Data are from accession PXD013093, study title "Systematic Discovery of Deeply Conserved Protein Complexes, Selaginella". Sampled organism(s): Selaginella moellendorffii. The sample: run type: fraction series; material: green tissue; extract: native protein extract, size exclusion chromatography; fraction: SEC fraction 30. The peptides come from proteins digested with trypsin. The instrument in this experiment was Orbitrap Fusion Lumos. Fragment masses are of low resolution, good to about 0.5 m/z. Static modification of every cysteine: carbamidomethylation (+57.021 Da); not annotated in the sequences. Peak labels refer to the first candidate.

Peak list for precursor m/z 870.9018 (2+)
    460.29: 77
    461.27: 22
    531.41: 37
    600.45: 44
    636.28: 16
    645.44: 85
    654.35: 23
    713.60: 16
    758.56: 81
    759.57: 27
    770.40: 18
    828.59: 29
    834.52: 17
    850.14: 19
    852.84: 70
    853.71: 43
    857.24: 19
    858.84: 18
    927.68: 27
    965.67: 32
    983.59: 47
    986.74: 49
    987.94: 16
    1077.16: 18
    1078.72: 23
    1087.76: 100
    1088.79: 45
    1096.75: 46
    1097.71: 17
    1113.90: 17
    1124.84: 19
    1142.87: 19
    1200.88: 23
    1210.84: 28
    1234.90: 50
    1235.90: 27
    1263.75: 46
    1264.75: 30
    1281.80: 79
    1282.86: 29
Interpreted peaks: y4+ 460.29, y4+ M+1 461.27, y5+ 531.41, b5-H2O+ 636.28, y6+ 645.44, b5+ 654.35, y7+ 758.56, y7+ M+1 759.57, b8+ 983.59, y9+ 986.74, y9+ M+1 987.94, b9-H2O+ 1078.72, y10+ 1087.76, y10+ M+1 1088.79, b9+ 1096.75, b9+ M+1 1097.71, b10+ 1210.84, y11+ 1234.90, y11+ M+1 1235.90, b11-H2O+ 1263.75, b11-H2O+ M+1 1264.75, b11+ 1281.80, b11+ M+1 1282.86
Match: EDDFFTDIINAPSEK (prob. 0.99)
Modifications: none
Elemental formula: C77H113N17O29
Cleavages seen: 7 of 14
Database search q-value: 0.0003
From protein: Chalcone-flavonone isomerase family protein (SELMODRAFT_444624, D8SBL2)
Location: 80-94
Organism: Selaginella moellendorffii
Residues whose order the peaks leave open: E1-F4, D7-I8, P12-K15